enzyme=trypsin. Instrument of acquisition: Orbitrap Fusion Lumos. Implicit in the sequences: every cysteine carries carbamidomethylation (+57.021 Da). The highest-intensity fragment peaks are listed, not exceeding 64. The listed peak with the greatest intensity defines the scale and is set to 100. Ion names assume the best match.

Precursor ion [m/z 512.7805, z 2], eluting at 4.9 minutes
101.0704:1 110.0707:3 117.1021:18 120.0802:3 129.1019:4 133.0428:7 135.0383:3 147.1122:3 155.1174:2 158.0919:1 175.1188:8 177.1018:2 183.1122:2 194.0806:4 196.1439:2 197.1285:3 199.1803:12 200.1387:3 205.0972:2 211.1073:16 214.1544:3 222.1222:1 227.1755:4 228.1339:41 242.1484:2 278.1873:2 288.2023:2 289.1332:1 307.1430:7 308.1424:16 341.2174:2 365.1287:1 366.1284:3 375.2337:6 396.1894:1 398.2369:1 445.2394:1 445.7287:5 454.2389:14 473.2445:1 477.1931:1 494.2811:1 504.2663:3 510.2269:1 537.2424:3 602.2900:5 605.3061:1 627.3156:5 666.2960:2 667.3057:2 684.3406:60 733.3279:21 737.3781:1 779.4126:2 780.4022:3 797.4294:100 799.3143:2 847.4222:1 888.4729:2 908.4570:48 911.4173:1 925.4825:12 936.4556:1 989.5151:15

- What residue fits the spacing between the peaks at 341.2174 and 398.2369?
  Gap of 57.0195 observed, consistent with residue mass 57.0215 for glycine (G).

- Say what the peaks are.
  175.1188 [y1 +R]; 288.2023 [y2 +L]; 375.2337 [y3 +S]; 627.3156 [y5 +DH]; 684.3406 [y6 +G]; 797.4294 [y7 +I]; 925.4825 [y8 +Q]; 228.1339 [b2 +VQ]; 341.2174 [b3 +I]; 398.2369 [b4 +G]; 158.0919 [y1-17]; 494.2811 [y4-18]; 779.4126 [y7-18]; 780.4022 [y7-17]; 908.4570 [y8-17]; 454.2389 [y8-18^2]; 211.1073 [b2-17]; 200.1387 [a2]; 504.2663 [prec-17^2]; 214.1544 [int(QI-28)]; 242.1484 [int(QI)]; 101.0704 [Q immonium]; 110.0707 [H immonium]

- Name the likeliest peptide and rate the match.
  VQIGDHSLR, probability 99%

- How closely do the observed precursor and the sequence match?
  The calculated value is m/z 512.7803, and the resulting error is +0.3 ppm.